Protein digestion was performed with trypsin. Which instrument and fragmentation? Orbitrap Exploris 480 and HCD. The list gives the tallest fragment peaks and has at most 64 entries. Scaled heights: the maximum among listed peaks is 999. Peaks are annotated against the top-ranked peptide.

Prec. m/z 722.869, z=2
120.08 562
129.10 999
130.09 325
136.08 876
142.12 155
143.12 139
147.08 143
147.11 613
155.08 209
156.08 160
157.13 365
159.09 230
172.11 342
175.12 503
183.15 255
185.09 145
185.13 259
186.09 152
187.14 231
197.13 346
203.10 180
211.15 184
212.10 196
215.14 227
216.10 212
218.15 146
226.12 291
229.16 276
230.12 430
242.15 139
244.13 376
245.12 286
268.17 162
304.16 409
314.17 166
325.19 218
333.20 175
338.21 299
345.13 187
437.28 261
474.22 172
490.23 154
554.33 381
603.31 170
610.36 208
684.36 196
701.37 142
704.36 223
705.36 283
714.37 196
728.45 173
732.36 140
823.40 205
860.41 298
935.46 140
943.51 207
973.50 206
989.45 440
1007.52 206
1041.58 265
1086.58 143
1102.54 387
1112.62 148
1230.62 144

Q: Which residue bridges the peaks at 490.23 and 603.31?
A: A residue mass of 113.08, that of leucine or isoleucine (L/I), matches the observed gap of 113.08.

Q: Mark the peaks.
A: 175.12 [y1 +R]; 304.16 [y2 +E]; 490.23 [y4 +AD]; 603.31 [y5 +L]; 732.36 [y6 +E]; 860.41 [y7 +Q]; 989.45 [y8 +E]; 1102.54 [y9 +L]; 215.14 [b2 +IT]; 197.13 [b2-H2O]; 325.19 [b3-H2O]; 187.14 [a2]; 314.17 [internal-ELA]

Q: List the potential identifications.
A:
1) ITQLEQELADER (99%)

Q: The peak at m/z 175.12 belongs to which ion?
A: That peak, m/z 175.12, is y1: the last residue (R), charge 1+.